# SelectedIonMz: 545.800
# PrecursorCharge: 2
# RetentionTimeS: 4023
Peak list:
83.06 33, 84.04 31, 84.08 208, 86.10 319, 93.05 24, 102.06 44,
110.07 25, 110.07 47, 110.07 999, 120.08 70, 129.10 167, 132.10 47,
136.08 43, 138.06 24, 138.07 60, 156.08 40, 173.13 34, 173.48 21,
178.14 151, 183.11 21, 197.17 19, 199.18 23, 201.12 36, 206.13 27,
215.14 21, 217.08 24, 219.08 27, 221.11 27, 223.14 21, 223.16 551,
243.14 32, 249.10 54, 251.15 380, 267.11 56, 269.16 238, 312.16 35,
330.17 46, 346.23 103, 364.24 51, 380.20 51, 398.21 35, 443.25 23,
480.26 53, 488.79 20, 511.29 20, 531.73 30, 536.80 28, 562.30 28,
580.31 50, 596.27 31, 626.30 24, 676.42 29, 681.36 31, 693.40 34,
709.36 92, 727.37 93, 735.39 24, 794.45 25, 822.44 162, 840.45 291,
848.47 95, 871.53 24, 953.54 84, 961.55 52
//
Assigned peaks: 84.04 -> Imm-E-H2O | 86.10 -> Imm-L/I | 102.06 -> Imm-E | 110.07 -> Imm-H | 132.10 -> y1 | 173.13 -> internal-IS-CO | 183.11 -> internal-IS-H2O | 201.12 -> internal-IS | 215.14 -> internal-EL-CO | 217.08 -> internal-SE | 223.16 -> a2 | 243.14 -> internal-EL | 249.10 -> internal-EH-H2O | 251.15 -> b2 | 267.11 -> internal-EH | 269.16 -> y2 | 312.16 -> internal-ISE-H2O | 330.17 -> internal-ISE | 346.23 -> b3-H2O | 364.24 -> b3 | 380.20 -> y3-H2O | 398.21 -> y3 | 443.25 -> internal-IISE | 480.26 -> b8(2+) | 511.29 -> y4 | 536.80 -> prec-H2O(2+) | 562.30 -> b5-H2O | 580.31 -> b5 | 693.40 -> b6 | 709.36 -> y6-H2O | 727.37 -> y6 | 794.45 -> a7 | 822.44 -> b7 | 840.45 -> y7 | 953.54 -> y8
Hits:
  HIISELEHL - 99%
Modifications: none
Calculated mass: 1089.5819 Da
Explained intensity: 75%
Cleavages seen: 7 of 8
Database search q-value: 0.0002

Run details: Sample species: Homo sapiens. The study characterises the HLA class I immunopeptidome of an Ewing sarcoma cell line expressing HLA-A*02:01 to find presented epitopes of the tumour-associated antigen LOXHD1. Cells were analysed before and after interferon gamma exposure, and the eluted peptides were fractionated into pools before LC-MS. Sample conditions: run type: fraction series; strain: SK-N-MC expressing HLA-A*02:01; material: cells; health: Ewing sarcoma; treatment: interferon gamma; dose: 100 IU/mL; time: 24 h; extract: HLA class I peptides (bb7.2 immunoprecipitation); fraction: 5. The peptides went into the measurement without being digested by a protease. Data were collected with HCD fragmentation on Orbitrap Fusion.